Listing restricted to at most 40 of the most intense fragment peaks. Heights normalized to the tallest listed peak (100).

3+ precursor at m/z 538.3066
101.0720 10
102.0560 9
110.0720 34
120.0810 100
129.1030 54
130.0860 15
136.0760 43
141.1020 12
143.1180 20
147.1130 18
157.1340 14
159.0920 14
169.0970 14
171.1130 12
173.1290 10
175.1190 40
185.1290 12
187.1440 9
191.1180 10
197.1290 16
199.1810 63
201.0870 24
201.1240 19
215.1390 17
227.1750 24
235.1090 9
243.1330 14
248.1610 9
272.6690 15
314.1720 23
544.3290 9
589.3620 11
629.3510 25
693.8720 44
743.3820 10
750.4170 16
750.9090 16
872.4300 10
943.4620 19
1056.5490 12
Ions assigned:
ion	m/z
imm(E)	102.0560
y1	175.1190
a2	199.1810
b2	227.1750
y4^2	272.6690
LEA internal	314.1720
y4	544.3290
y11^2	629.3510
y12^2	693.8720
y6-NH3	743.3820
y13^2	750.4170
y7-NH3	872.4300
y8-NH3	943.4620
y9-NH3	1056.5490
Interpretation: ILEAILAETDRNVR
Confidence: 0.90
Mods: none | Molecular formula: C69H121N21O23 | Monoisotopic mass: 1611.8944 Da | Matched intensity: 37% | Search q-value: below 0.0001 | From protein: Importin subunit beta-3 (NCU02357, Q7S4W9) | Position in protein: 106-119

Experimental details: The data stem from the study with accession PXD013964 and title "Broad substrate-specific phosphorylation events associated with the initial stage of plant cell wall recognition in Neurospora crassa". Sample source (organism): Neurospora crassa. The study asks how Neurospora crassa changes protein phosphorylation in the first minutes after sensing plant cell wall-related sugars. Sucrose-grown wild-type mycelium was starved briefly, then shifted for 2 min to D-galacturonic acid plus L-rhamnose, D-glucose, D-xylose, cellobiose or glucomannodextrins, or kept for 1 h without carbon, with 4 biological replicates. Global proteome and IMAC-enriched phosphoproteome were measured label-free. Sample conditions: strain: FGSC 2489; genotype: wild type; medium: Vogel's salts, pre-grown on 2% sucrose; treatment: D-galacturonic acid + L-rhamnose; dose: 1 mM each; time: 2 minute. The peptides come from proteins digested with trypsin. Instrument = Q Exactive.